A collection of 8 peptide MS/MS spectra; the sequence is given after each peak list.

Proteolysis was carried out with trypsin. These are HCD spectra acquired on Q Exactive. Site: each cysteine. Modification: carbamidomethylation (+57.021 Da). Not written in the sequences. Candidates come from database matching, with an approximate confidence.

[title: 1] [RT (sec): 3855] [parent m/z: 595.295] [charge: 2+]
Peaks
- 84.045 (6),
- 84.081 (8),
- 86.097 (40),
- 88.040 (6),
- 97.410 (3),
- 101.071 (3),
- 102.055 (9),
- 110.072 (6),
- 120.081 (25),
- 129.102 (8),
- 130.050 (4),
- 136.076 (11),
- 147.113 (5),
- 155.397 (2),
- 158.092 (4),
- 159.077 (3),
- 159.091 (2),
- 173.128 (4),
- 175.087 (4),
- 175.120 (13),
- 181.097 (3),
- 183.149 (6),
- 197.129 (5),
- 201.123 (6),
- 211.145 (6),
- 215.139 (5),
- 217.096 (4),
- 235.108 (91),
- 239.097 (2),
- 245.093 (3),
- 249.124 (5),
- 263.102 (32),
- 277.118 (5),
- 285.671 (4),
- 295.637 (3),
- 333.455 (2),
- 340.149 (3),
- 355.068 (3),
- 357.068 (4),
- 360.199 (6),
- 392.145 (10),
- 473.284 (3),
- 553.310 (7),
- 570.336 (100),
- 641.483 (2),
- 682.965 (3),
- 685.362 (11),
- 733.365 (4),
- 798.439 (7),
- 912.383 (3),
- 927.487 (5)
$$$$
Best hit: DFELDPIANR
Reliability: 0.99
Calculated mass: 1188.5775 Da
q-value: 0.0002
Neutral mass: 1188.575 Da
Matched peaks: 84.045 [imm(E-H2O)], 86.097 [imm(L/I)], 88.040 [a1], 102.055 [imm(E)], 120.081 [imm(F)], 158.092 [y1-NH3], 175.120 [y1], 183.149 [int(PI-CO)], 211.145 [int(PI)], 235.108 [a2], 245.093 [b2-H2O], 249.124 [int(FE-CO)], 263.102 [b2], 277.118 [int(FE)], 285.671 [y5 2+], 360.199 [y3], 392.145 [b3], 473.284 [y4], 553.310 [y5-NH3], 570.336 [y5], 685.362 [y6], 798.439 [y7], 927.487 [y8]

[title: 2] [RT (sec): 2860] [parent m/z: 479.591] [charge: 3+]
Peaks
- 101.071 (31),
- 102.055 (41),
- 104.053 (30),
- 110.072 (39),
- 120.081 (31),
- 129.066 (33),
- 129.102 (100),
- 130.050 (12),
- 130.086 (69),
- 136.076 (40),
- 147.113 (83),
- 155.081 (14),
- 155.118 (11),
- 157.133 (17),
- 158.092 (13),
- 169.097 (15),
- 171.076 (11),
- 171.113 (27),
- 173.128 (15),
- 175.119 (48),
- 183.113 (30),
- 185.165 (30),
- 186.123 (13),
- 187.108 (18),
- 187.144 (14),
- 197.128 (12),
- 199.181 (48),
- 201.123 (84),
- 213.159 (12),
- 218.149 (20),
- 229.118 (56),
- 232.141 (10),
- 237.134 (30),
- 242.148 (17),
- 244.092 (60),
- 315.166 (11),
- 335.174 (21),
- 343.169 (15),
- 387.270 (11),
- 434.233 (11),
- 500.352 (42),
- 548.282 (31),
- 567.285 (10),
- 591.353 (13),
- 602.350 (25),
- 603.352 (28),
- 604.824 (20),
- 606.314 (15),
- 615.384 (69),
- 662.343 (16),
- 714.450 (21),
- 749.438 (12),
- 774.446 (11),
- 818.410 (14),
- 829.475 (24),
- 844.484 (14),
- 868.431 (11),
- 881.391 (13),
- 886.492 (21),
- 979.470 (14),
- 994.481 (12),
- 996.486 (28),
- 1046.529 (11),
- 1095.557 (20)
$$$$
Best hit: LDIVENRYVGMK
Reliability: 0.99
Calculated mass: 1435.7493 Da
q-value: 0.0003
Neutral mass: 1435.751 Da
Matched peaks: 102.055 [imm(E)], 104.053 [imm(M)], 129.102 [y1-H2O], 130.086 [y1-NH3], 136.076 [imm(Y)], 147.113 [y1], 201.123 [a2], 229.118 [b2], 335.174 [y3], 434.233 [y7 2+], 548.282 [y9 2+], 604.824 [y10 2+], 662.343 [y11 2+], 979.470 [y8-NH3], 996.486 [y8], 1095.557 [y9]

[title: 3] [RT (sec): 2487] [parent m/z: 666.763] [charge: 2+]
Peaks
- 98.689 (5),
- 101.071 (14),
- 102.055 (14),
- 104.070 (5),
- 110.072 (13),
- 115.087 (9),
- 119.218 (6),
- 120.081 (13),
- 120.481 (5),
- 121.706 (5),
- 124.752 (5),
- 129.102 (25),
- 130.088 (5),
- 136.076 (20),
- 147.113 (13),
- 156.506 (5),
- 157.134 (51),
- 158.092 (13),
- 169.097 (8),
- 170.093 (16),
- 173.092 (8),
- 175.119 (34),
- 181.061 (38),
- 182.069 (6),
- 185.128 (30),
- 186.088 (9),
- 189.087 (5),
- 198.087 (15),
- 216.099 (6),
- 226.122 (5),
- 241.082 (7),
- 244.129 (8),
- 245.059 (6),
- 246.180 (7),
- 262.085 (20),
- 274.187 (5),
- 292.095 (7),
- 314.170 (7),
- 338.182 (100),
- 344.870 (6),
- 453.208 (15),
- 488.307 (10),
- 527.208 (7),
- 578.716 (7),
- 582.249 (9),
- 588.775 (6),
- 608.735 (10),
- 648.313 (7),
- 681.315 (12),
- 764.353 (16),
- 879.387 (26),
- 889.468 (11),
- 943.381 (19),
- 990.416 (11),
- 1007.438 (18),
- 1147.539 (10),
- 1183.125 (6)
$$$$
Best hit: NM(+15.99)QDM(+15.99)VEDYR
Reliability: 0.99
Calculated mass: 1331.5122 Da
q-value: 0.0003
Neutral mass: 1331.511 Da
Matched peaks: 101.071 [imm(Q)], 102.055 [imm(E)], 136.076 [imm(Y)], 158.092 [y1-NH3], 175.119 [y1], 198.087 [b2-CH4SO], 245.059 [b2-NH3], 262.085 [b2], 338.182 [y2], 453.208 [y3], 582.249 [y4], 681.315 [y5], 764.353 [y6-CH4SO], 879.387 [y7-CH4SO], 943.381 [y7], 1007.438 [y8-CH4SO]

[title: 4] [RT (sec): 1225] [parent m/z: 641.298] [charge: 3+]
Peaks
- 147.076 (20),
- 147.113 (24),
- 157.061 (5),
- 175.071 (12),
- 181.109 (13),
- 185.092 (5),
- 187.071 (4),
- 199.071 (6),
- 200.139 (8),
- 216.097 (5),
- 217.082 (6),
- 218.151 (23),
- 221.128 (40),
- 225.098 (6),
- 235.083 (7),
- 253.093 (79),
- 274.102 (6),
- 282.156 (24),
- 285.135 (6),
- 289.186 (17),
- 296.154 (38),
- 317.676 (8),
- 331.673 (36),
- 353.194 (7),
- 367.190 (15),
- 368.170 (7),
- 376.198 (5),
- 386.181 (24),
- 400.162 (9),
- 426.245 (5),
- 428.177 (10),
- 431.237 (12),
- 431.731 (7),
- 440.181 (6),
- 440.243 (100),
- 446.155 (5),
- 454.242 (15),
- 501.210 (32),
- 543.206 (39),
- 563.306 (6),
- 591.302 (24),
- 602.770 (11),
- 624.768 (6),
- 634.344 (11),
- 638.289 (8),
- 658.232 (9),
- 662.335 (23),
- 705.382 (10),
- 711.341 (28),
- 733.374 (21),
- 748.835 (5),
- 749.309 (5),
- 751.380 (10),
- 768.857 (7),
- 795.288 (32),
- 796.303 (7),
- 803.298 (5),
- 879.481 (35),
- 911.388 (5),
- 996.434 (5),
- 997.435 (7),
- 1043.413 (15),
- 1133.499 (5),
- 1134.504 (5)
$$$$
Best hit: TFHDPSQDDPREAHAAK
Reliability: 0.90
Calculated mass: 1920.8715 Da
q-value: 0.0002
Neutral mass: 1920.872 Da
Matched peaks: 147.113 [y1], 200.139 [y2-H2O], 218.151 [y2], 221.128 [a2], 289.186 [y3], 368.170 [b3-H2O], 386.181 [b3], 400.162 [int(FHD)], 426.245 [y4], 428.177 [int(DPSQ)], 431.237 [y8-H2O 2+], 431.731 [y8-NH3 2+], 440.243 [y8 2+], 446.155 [int(SQDD)], 454.242 [int(PREA)], 501.210 [b4], 543.206 [int(PSQDD)], 591.302 [int(PREAH)], 662.335 [int(PREAHA)], 711.341 [y13 2+], 748.835 [b13 2+], 768.857 [y14 2+], 879.481 [y8], 1043.413 [b9]

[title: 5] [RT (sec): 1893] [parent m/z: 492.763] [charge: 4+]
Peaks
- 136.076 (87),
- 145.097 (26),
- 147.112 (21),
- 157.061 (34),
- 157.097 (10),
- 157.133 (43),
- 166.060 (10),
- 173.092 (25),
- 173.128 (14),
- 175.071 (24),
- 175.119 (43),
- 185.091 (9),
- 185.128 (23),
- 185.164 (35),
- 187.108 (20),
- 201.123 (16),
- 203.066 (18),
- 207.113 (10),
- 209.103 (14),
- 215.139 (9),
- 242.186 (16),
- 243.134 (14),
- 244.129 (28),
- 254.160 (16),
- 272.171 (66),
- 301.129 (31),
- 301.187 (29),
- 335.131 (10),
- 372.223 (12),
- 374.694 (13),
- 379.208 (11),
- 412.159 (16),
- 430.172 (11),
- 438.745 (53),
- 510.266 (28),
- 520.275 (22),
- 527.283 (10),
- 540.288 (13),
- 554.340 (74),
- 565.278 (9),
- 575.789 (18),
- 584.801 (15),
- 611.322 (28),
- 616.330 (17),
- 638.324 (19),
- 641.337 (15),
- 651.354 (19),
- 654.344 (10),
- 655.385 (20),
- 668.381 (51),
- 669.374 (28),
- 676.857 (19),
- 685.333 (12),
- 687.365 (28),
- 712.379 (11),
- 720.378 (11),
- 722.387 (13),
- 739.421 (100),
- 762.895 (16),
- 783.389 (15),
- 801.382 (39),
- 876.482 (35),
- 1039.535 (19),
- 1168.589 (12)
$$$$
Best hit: SDLKTAALEYHANPRPGK
Reliability: 0.99
Calculated mass: 1967.0225 Da
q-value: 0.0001
Neutral mass: 1967.023 Da
Matched peaks: 136.076 [imm(Y)], 145.097 [int(TA-CO)], 147.112 [y1], 157.133 [int(AL-CO)], 173.092 [int(TA)], 175.071 [a2], 185.128 [int(AL)], 187.108 [y2-NH3], 203.066 [b2], 209.103 [int(HA)], 215.139 [int(LE-CO)], 242.186 [int(LK)], 243.134 [int(LE)], 244.129 [int(TAA)], 254.160 [int(PR)], 301.129 [int(YH)], 301.187 [y3], 372.223 [int(KTAA)], 412.159 [int(EYH-H2O)], 430.172 [int(EYH)], 438.745 [y8 2+], 520.275 [y9 2+], 527.283 [b5-H2O], 554.340 [y5], 575.789 [y10-H2O 2+], 584.801 [y10 2+], 616.330 [b6], 641.337 [y11 2+], 651.354 [y6-NH3], 668.381 [y6], 676.857 [y12 2+], 687.365 [b7], 712.379 [y13 2+], 722.387 [y7-NH3], 739.421 [y7], 762.895 [y14 2+], 876.482 [y8], 1039.535 [y9], 1168.589 [y10]

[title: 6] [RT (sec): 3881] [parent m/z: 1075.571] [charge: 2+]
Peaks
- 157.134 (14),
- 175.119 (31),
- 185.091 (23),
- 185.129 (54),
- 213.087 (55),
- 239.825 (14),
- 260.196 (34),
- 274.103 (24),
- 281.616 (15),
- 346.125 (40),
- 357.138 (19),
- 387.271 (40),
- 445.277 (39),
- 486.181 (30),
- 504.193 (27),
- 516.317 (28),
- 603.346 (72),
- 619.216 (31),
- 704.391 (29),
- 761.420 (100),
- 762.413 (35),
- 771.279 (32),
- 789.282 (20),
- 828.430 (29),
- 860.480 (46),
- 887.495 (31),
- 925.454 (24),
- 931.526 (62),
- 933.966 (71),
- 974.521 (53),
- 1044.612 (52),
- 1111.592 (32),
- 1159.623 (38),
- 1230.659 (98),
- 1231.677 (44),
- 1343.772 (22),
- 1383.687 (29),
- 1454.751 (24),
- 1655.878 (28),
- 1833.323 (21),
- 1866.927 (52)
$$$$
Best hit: IAVPDLSAGSQHSGGGITDVLR
Reliability: 0.90
Calculated mass: 2149.1127 Da
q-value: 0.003
Neutral mass: 2149.127 Da
Matched peaks: 157.134 [a2], 175.119 [y1], 185.129 [b2], 387.271 [y3], 603.346 [y5], 887.495 [y9], 925.454 [y19-NH3 2+], 933.966 [y19 2+], 974.521 [y10], 1111.592 [y11], 1383.687 [y14], 1454.751 [y15], 1866.927 [y19]

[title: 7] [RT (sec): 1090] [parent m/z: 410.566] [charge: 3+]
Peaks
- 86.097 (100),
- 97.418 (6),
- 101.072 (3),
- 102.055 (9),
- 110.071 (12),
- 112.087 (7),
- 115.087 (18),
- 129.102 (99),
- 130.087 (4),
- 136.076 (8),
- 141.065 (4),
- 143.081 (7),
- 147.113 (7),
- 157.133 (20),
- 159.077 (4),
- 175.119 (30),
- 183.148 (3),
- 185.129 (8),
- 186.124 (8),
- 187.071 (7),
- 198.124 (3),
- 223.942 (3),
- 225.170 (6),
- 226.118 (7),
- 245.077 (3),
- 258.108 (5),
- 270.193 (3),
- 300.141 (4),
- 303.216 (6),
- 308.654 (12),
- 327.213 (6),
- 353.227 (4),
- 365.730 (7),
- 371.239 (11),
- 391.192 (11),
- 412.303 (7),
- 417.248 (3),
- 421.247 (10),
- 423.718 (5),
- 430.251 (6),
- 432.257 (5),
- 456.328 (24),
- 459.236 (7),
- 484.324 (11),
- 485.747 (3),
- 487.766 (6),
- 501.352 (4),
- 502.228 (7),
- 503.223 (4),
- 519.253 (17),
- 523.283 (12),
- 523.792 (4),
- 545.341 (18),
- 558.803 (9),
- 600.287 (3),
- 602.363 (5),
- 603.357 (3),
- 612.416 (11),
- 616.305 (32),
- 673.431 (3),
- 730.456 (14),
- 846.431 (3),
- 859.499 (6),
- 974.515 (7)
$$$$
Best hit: LAADEGKLERK
Reliability: 0.99
Calculated mass: 1228.6776 Da
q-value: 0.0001
Neutral mass: 1228.676 Da
Matched peaks: 86.097 [imm(L/I)], 102.055 [imm(E)], 112.087 [imm(R-NH3)], 129.102 [y1-H2O], 130.087 [y1-NH3], 147.113 [y1], 157.133 [a2], 185.129 [b2], 258.108 [int(AAD)], 303.216 [y2], 365.730 [y6 2+], 421.247 [y7-H2O 2+], 430.251 [y7 2+], 432.257 [y3], 487.766 [y8 2+], 523.283 [y9 2+], 545.341 [y4], 558.803 [y10 2+], 673.431 [y5], 730.456 [y6], 859.499 [y7], 974.515 [y8]

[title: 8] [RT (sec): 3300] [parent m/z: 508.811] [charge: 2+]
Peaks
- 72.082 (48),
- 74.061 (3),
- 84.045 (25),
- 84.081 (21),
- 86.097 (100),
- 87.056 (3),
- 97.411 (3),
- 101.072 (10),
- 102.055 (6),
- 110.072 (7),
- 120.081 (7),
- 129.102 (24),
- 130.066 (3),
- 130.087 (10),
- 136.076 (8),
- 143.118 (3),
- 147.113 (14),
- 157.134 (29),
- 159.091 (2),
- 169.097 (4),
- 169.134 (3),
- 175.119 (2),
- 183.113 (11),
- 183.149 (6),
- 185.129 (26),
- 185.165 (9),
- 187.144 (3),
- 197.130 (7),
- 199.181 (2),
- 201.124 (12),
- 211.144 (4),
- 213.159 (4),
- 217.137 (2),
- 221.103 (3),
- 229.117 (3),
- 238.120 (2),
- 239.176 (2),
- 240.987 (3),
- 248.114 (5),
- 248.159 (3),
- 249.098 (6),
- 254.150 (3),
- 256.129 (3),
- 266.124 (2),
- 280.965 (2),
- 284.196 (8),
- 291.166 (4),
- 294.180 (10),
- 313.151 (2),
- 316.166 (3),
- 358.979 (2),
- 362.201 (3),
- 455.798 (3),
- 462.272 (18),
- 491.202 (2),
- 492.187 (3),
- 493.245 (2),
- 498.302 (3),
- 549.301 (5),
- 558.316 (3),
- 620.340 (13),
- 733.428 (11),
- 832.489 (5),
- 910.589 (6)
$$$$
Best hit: ALVLASPAFK
Reliability: 0.99
Calculated mass: 1015.6066 Da
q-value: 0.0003
Neutral mass: 1015.607 Da
Matched peaks: 72.082 [imm(V)], 84.081 [imm(K-NH3)], 86.097 [imm(L/I)], 120.081 [imm(F)], 129.102 [y1-H2O], 130.087 [y1-NH3], 147.113 [y1], 157.134 [a2], 169.097 [int(PA)], 185.129 [b2], 185.165 [int(LV-CO)], 213.159 [int(LV)], 238.120 [int(ASP-H2O)], 256.129 [int(ASP)], 284.196 [b3], 294.180 [y2], 316.166 [int(PAF)], 462.272 [y4], 549.301 [y5], 620.340 [y6], 733.428 [y7], 832.489 [y8]